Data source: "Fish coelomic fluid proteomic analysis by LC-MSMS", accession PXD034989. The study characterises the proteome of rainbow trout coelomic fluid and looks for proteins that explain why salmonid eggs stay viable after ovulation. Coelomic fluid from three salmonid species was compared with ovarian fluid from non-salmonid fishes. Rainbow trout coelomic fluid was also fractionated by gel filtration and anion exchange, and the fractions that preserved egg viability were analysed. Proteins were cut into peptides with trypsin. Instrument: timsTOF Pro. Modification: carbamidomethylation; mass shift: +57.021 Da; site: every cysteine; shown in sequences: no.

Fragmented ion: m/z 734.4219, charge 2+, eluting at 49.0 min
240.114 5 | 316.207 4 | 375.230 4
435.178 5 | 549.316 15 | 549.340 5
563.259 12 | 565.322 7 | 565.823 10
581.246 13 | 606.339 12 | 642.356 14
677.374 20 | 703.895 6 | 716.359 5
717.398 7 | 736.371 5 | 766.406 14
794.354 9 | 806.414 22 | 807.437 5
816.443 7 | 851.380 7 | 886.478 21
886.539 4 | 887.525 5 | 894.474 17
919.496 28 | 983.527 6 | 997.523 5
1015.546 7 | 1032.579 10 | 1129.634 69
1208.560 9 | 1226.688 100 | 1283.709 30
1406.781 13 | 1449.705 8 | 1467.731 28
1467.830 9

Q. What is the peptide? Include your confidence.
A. AIGPPLLEAGPHAPK, 99%

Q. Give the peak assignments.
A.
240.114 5 [unknown] | 316.207 4 [unknown] | 375.230 4 [unknown]
435.178 5 [unknown] | 549.316 15 [y5+] | 549.340 5 [b6+]
563.259 12 [unknown] | 565.322 7 [y11++] | 565.823 10 [unknown]
581.246 13 [unknown] | 606.339 12 [y6+] | 642.356 14 [y13++]
677.374 20 [y7+] | 703.895 6 [unknown] | 716.359 5 [unknown]
717.398 7 [unknown] | 736.371 5 [unknown] | 766.406 14 [unknown]
794.354 9 [unknown] | 806.414 22 [y8+] | 807.437 5 [unknown]
816.443 7 [unknown] | 851.380 7 [unknown] | 886.478 21 [unknown]
886.539 4 [unknown] | 887.525 5 [unknown] | 894.474 17 [unknown]
919.496 28 [y9+] | 983.527 6 [unknown] | 997.523 5 [unknown]
1015.546 7 [y10-NH3+] | 1032.579 10 [y10+] | 1129.634 69 [y11+]
1208.560 9 [unknown] | 1226.688 100 [y12+] | 1283.709 30 [y13+]
1406.781 13 [unknown] | 1449.705 8 [unknown] | 1467.731 28 [unknown]
1467.830 9 [precursor+]

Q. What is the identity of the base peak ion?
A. The peak at m/z 1226.688 comes from y12+, that is, the last 12 residues (PPLLEAGPHAPK), charge 1+.

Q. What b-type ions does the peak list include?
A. b6.

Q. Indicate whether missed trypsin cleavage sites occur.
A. No, none.

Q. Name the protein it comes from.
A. Versican core protein (vcanb, A0A8K9X144, Oncorhynchus mykiss), residues 1198 to 1212; the same sequence is also encoded elsewhere (other genes: 3).